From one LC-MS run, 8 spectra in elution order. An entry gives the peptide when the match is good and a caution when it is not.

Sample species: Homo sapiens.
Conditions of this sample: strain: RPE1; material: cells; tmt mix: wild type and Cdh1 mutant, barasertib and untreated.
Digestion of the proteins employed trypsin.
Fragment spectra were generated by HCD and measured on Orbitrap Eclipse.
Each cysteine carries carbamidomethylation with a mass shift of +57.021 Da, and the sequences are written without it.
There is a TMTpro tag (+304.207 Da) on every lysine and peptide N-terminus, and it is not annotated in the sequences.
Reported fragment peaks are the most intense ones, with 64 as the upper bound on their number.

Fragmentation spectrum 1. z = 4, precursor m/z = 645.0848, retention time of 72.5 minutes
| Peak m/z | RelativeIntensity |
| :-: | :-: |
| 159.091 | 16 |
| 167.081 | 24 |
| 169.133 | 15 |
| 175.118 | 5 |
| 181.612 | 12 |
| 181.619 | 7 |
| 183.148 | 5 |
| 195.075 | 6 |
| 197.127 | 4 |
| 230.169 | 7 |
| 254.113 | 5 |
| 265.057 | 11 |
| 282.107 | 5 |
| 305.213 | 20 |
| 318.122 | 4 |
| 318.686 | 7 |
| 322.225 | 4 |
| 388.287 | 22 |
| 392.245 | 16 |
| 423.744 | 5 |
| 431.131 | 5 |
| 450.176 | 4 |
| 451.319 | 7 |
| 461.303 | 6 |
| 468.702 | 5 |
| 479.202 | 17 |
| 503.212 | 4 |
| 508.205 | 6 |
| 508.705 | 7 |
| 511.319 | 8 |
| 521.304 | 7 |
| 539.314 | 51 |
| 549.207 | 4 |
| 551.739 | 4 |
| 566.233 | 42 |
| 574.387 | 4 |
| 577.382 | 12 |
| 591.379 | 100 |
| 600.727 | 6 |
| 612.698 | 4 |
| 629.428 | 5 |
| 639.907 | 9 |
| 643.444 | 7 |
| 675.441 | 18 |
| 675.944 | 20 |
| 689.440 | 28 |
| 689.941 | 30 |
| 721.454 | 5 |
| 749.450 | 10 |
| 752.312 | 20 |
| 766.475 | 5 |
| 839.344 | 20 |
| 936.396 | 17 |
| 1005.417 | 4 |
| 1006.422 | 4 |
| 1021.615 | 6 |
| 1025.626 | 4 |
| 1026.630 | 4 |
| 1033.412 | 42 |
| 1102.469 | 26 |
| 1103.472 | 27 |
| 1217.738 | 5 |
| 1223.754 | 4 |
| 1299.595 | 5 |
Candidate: SFPIKPVPS(+79.97)PSWSGSCR (confident, 99%)
Modified residues: phosphorylation on S9
Share of listed intensity explained: 67%
Bonds covered: 12 of 16
What each peak is: 175.118 -> y(1) | 479.202 -> y(4) | 566.233 -> y(5) | 752.312 -> y(6) | 839.344 -> y(7) | 936.396 -> y(8) | 468.702 -> y(8)++ | 600.727 -> y(10)++ | 392.245 -> b(1) | 539.314 -> b(2) | 749.450 -> b(4) | 591.379 -> b(5)++ | 639.907 -> b(6)++ | 689.440 -> b(7)++ | 318.122 -> y(2)-NH3 | 549.207 -> y(5)-NH3 | 1005.417 -> y(9)-H3PO4 | 503.212 -> y(9)-H3PO4++ | 1102.469 -> y(10)-H3PO4 | 551.739 -> y(10)-H3PO4++ | 521.304 -> b(2)-H2O | 511.319 -> a(2) | 721.454 -> a(4) | 169.133 -> int PV-CO | 197.127 -> int PV | 265.057 -> int PS(+79.97) | 629.428 -> int KPV | 643.444 -> int PIK | 159.091 -> W immonium | 305.213 -> tag ion | 689.941 -> b(7)++ isotope | 1006.422 -> y(9)-H3PO4 isotope | 1103.472 -> y(10)-H3PO4 isotope

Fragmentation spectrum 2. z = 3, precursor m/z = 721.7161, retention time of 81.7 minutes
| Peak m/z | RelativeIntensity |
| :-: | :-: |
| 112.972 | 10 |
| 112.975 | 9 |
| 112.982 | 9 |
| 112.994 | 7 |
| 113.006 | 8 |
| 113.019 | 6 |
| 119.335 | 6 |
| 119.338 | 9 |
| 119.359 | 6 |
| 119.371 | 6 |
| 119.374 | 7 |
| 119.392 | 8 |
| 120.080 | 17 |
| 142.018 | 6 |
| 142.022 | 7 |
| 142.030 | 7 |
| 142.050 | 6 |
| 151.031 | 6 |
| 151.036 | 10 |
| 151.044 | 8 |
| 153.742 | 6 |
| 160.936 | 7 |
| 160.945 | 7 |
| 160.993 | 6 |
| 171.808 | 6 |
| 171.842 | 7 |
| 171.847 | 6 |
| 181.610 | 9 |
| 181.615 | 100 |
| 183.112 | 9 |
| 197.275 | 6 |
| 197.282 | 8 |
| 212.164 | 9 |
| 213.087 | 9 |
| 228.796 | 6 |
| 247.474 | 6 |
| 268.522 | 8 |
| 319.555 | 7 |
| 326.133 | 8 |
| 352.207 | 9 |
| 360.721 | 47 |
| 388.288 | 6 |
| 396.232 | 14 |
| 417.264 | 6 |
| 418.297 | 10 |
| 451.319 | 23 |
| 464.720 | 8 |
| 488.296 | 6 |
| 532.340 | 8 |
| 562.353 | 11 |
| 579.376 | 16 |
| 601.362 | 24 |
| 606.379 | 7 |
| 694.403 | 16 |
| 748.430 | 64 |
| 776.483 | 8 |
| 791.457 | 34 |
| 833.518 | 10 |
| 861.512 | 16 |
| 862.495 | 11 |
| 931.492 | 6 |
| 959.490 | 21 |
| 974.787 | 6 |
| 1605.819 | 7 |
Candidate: LNS(+79.97)FIQVDAPDQK (confident, 99%)
Modified residues: phosphorylation on S3
Share of listed intensity explained: 37%
Bonds covered: 8 of 12
What each peak is: 451.319 -> y(1) | 579.376 -> y(2) | 694.403 -> y(3) | 791.457 -> y(4) | 396.232 -> y(4)++ | 862.495 -> y(5) | 418.297 -> b(1) | 532.340 -> b(2) | 959.490 -> b(5) | 562.353 -> y(2)-NH3 | 601.362 -> b(3)-H3PO4 | 748.430 -> b(4)-H3PO4 | 861.512 -> b(5)-H3PO4 | 931.492 -> a(5) | 120.080 -> F immonium

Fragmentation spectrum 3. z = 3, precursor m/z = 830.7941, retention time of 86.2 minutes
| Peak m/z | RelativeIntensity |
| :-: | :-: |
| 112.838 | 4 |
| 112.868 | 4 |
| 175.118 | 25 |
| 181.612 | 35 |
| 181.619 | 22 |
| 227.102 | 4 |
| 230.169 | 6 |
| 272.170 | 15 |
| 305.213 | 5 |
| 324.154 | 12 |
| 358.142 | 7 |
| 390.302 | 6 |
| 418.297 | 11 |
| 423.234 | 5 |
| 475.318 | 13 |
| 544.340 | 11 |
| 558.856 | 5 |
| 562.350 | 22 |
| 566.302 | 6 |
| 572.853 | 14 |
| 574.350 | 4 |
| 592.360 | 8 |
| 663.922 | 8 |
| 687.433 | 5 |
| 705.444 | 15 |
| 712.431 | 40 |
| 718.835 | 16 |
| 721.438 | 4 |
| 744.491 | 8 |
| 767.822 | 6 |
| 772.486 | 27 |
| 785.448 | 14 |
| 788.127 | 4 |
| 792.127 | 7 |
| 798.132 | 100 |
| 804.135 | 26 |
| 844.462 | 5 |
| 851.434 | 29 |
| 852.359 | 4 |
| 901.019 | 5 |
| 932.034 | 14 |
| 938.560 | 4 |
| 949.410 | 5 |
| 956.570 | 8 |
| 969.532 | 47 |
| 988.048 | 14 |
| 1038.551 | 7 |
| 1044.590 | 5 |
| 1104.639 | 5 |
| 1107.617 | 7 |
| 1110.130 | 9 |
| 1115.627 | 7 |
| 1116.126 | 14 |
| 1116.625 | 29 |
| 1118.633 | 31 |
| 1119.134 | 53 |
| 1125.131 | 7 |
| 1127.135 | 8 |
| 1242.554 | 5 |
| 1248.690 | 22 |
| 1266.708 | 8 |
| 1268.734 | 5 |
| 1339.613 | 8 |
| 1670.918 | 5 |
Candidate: ISSLPVSRPIS(+79.97)PSPSAILER (probable, 90%)
Modified residues: phosphorylation on S11
Share of listed intensity explained: 40%
Bonds covered: 7 of 19
What each peak is: 175.118 -> y(1) | 785.448 -> y(7) | 969.532 -> y(9) | 418.297 -> b(1) | 592.360 -> b(3) | 705.444 -> b(4) | 572.853 -> b(8)++ | 1038.551 -> y(10)-H3PO4 | 1248.690 -> y(12)-H3PO4 | 901.019 -> y(17)-H3PO4++ | 988.048 -> y(19)-H3PO4++ | 574.350 -> b(3)-H2O | 687.433 -> b(4)-H2O | 712.431 -> b(11)-H3PO4++ | 844.462 -> b(13)-H2O++ | 932.034 -> b(16)-H3PO4++ | 390.302 -> a(1) | 798.132 -> precursor-H3PO4+++ | 305.213 -> tag ion

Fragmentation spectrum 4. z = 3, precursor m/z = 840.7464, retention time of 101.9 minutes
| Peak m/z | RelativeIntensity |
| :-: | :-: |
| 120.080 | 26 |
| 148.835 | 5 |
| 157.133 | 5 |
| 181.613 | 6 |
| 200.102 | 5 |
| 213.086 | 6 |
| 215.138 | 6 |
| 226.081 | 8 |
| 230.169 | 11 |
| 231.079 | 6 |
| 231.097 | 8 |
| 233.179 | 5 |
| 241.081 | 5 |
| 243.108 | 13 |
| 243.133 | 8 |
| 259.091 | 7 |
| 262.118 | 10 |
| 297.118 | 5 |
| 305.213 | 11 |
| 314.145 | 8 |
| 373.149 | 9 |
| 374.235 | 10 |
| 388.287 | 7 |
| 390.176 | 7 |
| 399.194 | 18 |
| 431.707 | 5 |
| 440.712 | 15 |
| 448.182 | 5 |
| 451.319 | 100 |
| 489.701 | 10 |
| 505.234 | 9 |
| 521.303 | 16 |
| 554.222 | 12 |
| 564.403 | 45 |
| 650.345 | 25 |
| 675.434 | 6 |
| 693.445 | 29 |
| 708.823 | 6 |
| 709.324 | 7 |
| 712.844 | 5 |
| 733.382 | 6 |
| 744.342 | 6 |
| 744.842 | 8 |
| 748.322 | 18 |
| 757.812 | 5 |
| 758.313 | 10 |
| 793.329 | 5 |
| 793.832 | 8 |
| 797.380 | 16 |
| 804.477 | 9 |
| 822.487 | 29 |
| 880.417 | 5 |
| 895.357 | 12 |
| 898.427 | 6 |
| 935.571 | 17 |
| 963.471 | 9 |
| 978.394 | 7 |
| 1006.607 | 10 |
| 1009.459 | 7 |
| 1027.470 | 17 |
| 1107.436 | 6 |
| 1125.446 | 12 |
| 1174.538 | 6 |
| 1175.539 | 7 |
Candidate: S(+79.97)FEM(+15.99)TEFNQALEEIK (confident, 99%)
Modified residues: phosphorylation on S1 and oxidation on M4
Share of listed intensity explained: 68%
Bonds covered: 9 of 14
What each peak is: 451.319 -> y(1) | 564.403 -> y(2) | 693.445 -> y(3) | 822.487 -> y(4) | 935.571 -> y(5) | 1006.607 -> y(6) | 748.322 -> b(3) | 895.357 -> b(4) | 1125.446 -> b(6) | 675.434 -> y(3)-H2O | 804.477 -> y(4)-H2O | 521.303 -> b(2)-H3PO4 | 650.345 -> b(3)-H3PO4 | 797.380 -> b(4)-H3PO4 | 898.427 -> b(5)-H3PO4 | 978.394 -> b(5)-H2O | 1027.470 -> b(6)-H3PO4 | 1107.436 -> b(6)-H2O | 1174.538 -> b(7)-H3PO4 | 200.102 -> int QA | 213.086 -> int TE-H2O | 215.138 -> int LE-CO | 231.097 -> int TE | 241.081 -> int EE-H2O | 243.108 -> int NQ | 243.133 -> int LE | 259.091 -> int EE | 262.118 -> int FN | 314.145 -> int NQA | 390.176 -> int FNQ | 120.080 -> F immonium | 305.213 -> tag ion | 1175.539 -> b(7)-H3PO4 isotope

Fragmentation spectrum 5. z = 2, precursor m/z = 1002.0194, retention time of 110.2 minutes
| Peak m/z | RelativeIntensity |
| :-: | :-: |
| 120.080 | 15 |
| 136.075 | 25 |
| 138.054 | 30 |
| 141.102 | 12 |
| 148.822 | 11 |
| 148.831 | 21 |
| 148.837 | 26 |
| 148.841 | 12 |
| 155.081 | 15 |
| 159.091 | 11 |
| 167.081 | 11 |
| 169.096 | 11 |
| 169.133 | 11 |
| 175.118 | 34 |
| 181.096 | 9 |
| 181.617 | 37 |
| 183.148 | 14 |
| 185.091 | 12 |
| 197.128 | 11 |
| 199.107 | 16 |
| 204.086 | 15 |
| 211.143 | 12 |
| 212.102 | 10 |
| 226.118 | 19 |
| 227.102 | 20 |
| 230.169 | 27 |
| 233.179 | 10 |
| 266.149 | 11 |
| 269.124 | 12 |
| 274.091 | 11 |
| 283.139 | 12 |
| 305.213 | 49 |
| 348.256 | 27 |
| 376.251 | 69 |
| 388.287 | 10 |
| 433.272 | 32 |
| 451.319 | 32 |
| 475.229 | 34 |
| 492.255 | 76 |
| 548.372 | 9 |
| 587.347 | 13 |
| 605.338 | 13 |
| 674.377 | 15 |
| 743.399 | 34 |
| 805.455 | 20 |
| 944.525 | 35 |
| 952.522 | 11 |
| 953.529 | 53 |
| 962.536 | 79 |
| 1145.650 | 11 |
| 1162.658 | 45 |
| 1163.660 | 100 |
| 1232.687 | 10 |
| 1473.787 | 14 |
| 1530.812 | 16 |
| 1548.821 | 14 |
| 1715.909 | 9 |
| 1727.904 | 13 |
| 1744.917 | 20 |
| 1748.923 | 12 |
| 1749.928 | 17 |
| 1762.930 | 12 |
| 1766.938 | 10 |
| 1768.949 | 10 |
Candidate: AGPGSS(+79.97)PLFSLLPGYR (confident, 98%)
Modified residues: phosphorylation on S6
Share of listed intensity explained: 40%
Bonds covered: 10 of 15
What each peak is: 175.118 -> y(1) | 492.255 -> y(4) | 605.338 -> y(5) | 805.455 -> y(7) | 952.522 -> y(8) | 1162.658 -> y(10) | 376.251 -> b(1) | 433.272 -> b(2) | 587.347 -> b(4) | 674.377 -> b(5) | 475.229 -> y(4)-NH3 | 743.399 -> b(6)-H3PO4 | 953.529 -> b(8)-H3PO4 | 348.256 -> a(1) | 212.102 -> int GPG | 120.080 -> F immonium | 136.075 -> Y immonium | 305.213 -> tag ion

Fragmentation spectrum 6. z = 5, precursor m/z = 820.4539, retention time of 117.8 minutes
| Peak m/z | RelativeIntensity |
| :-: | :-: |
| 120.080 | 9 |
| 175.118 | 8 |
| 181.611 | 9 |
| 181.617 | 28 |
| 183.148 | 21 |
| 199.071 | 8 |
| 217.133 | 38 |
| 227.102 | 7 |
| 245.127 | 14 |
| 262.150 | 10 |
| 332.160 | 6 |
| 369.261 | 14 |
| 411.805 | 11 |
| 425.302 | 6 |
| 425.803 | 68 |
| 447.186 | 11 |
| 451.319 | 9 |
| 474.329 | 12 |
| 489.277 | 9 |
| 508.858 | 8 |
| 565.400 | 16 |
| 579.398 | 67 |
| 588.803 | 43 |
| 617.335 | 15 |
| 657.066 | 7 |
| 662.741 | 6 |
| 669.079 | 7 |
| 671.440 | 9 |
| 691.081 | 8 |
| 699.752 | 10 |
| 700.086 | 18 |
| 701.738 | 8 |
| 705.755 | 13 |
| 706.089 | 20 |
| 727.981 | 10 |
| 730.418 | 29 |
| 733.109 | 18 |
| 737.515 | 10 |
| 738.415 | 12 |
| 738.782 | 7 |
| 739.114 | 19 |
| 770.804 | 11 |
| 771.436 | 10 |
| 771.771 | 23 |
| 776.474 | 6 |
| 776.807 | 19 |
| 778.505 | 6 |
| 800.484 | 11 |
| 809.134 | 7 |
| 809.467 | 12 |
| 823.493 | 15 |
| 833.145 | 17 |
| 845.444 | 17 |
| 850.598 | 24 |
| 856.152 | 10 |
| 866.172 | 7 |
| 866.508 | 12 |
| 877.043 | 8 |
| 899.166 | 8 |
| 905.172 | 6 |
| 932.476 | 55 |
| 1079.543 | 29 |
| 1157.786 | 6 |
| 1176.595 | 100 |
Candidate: KLPPLPSLTS(+79.97)QPHQVLASEPIPFSDLQQVSR (likely, 70%); alternatively KLPPLPSLTSQPHQVLAS(+79.97)EPIPFSDLQQVSR (unlikely, 20%); alternatively KLPPLPSLT(+79.97)SQPHQVLASEPIPFSDLQQVSR (unlikely, 5%)
The fragments leave the site open.
What each peak is (first sequence): 175.118 -> y(1) | 262.150 -> y(2) | 489.277 -> y(4) | 617.335 -> y(5) | 730.418 -> y(6) | 845.444 -> y(7) | 932.476 -> y(8) | 1079.543 -> y(9) | 1176.595 -> y(10) | 588.803 -> y(10)++ | 737.515 -> b(1) | 369.261 -> b(1)++ | 850.598 -> b(2) | 425.803 -> b(2)++ | 474.329 -> b(3)++ | 1157.786 -> b(5) | 579.398 -> b(5)++ | 671.440 -> b(7)++ | 727.981 -> b(8)++ | 778.505 -> b(9)++ | 738.415 -> b(14)+++ | 771.436 -> b(15)+++ | 809.134 -> b(16)+++ | 877.043 -> b(11)-H3PO4++ | 217.133 -> int PF-CO | 227.102 -> int EP | 245.127 -> int PF | 332.160 -> int PFS | 447.186 -> int PFSD | 120.080 -> F immonium | 771.771 -> b(15)+++ isotope | 809.467 -> b(16)+++ isotope

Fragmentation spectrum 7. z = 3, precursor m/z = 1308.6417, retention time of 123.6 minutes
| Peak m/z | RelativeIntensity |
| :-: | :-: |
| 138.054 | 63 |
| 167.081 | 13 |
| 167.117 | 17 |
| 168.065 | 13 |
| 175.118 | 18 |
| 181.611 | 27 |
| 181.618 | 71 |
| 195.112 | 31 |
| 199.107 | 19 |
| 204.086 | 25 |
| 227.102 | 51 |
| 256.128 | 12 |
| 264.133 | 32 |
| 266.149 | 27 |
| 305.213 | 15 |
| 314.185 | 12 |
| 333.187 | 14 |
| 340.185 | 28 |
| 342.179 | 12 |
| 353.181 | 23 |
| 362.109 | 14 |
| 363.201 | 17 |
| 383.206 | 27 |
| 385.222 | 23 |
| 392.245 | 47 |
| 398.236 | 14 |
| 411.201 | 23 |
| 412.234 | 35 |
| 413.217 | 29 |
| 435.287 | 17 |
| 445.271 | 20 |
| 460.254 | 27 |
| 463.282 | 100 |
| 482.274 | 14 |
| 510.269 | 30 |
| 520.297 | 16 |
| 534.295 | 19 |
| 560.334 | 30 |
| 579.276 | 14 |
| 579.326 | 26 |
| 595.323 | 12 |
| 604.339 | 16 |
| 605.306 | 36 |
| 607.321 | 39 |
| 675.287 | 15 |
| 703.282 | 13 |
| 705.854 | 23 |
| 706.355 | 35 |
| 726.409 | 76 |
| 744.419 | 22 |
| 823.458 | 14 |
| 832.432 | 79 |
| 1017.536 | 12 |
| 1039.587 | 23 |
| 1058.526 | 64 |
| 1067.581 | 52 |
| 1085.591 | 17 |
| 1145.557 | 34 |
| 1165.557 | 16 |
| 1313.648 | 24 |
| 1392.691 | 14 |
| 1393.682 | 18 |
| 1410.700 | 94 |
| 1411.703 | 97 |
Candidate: SAPPS(+79.97)PPFPPPPAFPELAACTPPASPEPMSALASR (probable, 90%)
Modified residues: phosphorylation on S5
Share of listed intensity explained: 69%
Bonds covered: 12 of 34
What each peak is: 175.118 -> y(1) | 333.187 -> y(3) | 604.339 -> y(6) | 832.432 -> y(8) | 1058.526 -> y(10) | 1145.557 -> y(11) | 1313.648 -> y(13) | 1410.700 -> y(14) | 705.854 -> y(14)++ | 392.245 -> b(1) | 463.282 -> b(2) | 560.334 -> b(3) | 1165.557 -> b(8) | 1392.691 -> y(14)-H2O | 1393.682 -> y(14)-NH3 | 445.271 -> b(2)-H2O | 726.409 -> b(5)-H3PO4 | 823.458 -> b(6)-H3PO4 | 1067.581 -> b(8)-H3PO4 | 435.287 -> a(2) | 167.117 -> int PP-CO | 195.112 -> int PP | 199.107 -> int TP | 227.102 -> int PE | 256.128 -> int PAS | 266.149 -> int APP | 340.185 -> int PEL | 342.179 -> int PPF | 353.181 -> int PPAS | 362.109 -> int PPS(+79.97) | 363.201 -> int PPPA | 413.217 -> int PPAF | 460.254 -> int PPPPA | 510.269 -> int PPPAF | 579.276 -> int PPASPE | 607.321 -> int PPPPAF | 703.282 -> int PPS(+79.97)PPF | 305.213 -> tag ion | 706.355 -> y(14)++ isotope | 1411.703 -> y(14) isotope

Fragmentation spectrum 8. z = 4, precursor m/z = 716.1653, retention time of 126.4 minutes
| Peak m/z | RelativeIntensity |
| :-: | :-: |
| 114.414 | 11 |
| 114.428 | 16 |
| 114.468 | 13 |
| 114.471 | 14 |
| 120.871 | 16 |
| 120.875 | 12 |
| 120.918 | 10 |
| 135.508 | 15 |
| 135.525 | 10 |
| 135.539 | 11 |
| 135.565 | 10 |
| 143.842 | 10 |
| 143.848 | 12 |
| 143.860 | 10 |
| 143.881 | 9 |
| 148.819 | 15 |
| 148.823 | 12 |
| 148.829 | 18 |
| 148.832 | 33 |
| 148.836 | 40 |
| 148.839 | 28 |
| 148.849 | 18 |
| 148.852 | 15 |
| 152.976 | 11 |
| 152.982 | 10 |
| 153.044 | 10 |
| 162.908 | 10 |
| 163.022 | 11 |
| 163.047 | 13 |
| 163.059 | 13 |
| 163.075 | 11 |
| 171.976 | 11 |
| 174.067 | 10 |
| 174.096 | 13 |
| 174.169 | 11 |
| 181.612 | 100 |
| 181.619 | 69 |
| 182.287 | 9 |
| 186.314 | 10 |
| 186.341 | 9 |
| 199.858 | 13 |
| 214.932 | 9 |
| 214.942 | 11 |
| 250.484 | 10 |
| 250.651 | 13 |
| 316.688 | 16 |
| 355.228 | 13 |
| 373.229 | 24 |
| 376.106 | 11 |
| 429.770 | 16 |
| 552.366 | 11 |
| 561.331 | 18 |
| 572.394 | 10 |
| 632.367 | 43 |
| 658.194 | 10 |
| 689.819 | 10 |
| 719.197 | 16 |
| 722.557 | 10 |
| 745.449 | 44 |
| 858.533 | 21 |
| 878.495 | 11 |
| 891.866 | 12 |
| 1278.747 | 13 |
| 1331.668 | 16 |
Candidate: GAQAIIIVFNLNDVASLEHTK (probable, 90%)
Modified residues: only the fixed ones
Share of listed intensity explained: 13%
Bonds covered: 5 of 20
What each peak is: 552.366 -> y(2) | 561.331 -> b(3) | 632.367 -> b(4) | 745.449 -> b(5) | 858.533 -> b(6)